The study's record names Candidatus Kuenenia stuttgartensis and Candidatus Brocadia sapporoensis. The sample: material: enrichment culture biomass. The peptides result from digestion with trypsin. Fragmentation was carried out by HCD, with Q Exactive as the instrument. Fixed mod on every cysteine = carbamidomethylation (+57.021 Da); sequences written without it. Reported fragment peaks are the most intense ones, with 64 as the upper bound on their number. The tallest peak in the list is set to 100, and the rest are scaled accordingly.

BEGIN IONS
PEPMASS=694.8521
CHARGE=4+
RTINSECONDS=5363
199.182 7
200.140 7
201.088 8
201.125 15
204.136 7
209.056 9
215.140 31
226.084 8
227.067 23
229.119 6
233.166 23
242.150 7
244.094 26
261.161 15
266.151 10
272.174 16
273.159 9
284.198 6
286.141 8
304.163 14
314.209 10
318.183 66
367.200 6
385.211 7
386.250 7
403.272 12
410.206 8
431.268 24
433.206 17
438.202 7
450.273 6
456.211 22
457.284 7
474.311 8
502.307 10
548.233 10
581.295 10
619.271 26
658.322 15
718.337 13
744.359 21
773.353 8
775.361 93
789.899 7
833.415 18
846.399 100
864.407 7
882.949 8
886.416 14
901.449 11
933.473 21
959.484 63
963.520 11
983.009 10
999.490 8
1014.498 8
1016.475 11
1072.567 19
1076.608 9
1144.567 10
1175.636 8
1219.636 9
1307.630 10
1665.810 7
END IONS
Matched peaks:
mz,ion
367.20,y(3) +GYK
658.32,y(6) +FGS
773.35,y(7) +D
901.45,y(8) +K
1016.48,y(9) +D
1144.57,y(10) +K
1307.63,y(11) +Y
789.90,y(14)++ +GTL
1665.81,y(15) +S
833.42,y(15)++
882.95,y(16)++ +V
933.47,y(17)++ +T
983.01,y(18)++ +V
244.09,b(2) +DQ
226.08,b(2)-H2O
227.07,b(2)-NH3
Peptide candidates: {"DQPSVGDIVTVSGTLYKDKDFGSGYK": "secure"}
Monoisotopic mass: 2775.3603 Da
Precursor mass error: +6.8 ppm
Protein match: Exported protein (KsCSTR_37890, Q1Q637)
Protein's organism: Kuenenia stuttgartiensis
Residues whose order the peaks leave open: D1-Q2, P3-I8, G13-L15, F21-S23, G24-K26
Likely also present: GLFLLAGVADEER (2+), giving y(2) 304.16, b(3) 318.18, b(4) 431.27, y(3) 433.21, y(4) 548.23, y(5) 619.27, y(6) 718.34, y(7) 775.36, y(8) 846.40, y(9) 959.48, y(10) 1072.57, y(11) 1219.64